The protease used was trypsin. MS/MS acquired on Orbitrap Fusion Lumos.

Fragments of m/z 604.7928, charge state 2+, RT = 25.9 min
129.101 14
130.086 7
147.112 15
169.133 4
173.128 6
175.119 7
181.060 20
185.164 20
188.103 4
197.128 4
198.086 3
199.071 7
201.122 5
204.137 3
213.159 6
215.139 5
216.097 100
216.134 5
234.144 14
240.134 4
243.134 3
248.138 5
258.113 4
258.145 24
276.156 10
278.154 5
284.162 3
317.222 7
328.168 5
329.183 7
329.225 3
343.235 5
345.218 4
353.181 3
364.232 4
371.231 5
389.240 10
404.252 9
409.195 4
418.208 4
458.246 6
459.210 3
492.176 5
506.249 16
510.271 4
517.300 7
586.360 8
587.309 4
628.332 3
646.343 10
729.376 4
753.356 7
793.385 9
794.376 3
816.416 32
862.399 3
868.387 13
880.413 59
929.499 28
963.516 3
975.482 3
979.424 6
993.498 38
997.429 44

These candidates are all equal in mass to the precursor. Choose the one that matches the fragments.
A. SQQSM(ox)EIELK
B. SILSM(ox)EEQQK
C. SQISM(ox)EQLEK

SQISM(ox)EQLEK, option C. Per candidate, the matched b and y ions number 4 for A, 2 for B and 10 for C.

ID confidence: almost certain, 99%
Annotated peaks: {"216.097": "b2", "880.413": "y7", "993.498": "y8", "816.416": "y7-CH4SO", "929.499": "y8-CH4SO", "258.145": "y2-H2O", "147.112": "y1", "129.101": "y1-H2O", "276.156": "y2", "389.240": "y3", "646.343": "y5", "793.385": "y6", "130.086": "y1-NH3", "199.071": "b2-NH3", "517.300": "y4", "329.183": "b3", "173.128": "int. IS-CO", "215.139": "int. LE-CO", "201.122": "int. IS", "371.231": "y3-H2O", "492.176": "int. SM(ox)EQ", "729.376": "y6-CH4SO", "188.103": "a2", "975.482": "y8-H2O", "628.332": "y5-H2O", "198.086": "b2-H2O", "243.134": "int. LE", "862.399": "y7-H2O"}